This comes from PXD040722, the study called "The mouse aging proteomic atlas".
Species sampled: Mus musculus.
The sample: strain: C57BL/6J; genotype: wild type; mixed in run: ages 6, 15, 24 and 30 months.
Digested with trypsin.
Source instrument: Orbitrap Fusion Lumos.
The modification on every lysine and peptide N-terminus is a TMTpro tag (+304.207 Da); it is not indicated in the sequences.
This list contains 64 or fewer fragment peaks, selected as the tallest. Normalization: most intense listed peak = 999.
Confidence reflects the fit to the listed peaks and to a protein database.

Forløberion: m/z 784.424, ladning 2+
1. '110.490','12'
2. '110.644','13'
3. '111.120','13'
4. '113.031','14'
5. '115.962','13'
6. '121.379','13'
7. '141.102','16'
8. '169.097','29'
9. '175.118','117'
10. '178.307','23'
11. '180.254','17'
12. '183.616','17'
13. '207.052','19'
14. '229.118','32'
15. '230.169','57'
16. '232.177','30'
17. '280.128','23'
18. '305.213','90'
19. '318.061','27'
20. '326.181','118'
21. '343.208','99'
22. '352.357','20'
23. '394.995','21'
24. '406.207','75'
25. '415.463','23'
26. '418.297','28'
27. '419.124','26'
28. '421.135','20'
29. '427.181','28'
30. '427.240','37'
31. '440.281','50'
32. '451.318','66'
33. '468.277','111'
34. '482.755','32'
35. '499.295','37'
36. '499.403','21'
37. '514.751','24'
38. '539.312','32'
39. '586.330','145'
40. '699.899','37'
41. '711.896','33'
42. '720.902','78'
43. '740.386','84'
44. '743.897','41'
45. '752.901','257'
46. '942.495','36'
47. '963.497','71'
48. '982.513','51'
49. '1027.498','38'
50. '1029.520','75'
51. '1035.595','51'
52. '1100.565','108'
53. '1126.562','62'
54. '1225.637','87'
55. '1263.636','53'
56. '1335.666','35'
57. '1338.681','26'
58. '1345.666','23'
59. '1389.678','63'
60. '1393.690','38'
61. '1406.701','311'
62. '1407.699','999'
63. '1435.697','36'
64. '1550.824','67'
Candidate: YASNLESGVPAR, probability 99%
Modifications: only the fixed ones
Molecular formula: C62[13C]7H111N17[15N]2O22
Calculated monoisotopic mass: 1566.8327 Da
Bonds covered: 9 of 11
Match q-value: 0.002
Marked peaks: 175.118 is y1; 343.208 is y3; 499.295 is y5; 586.330 is y6; 942.495 is y9; 1029.520 is y10; 1100.565 is y11; 468.277 is b1; 539.312 is b2; 740.386 is b4; 982.513 is b6; 1126.562 is b8; 1225.637 is b9; 326.181 is y3-NH3; 440.281 is a1; 305.213 is tag ion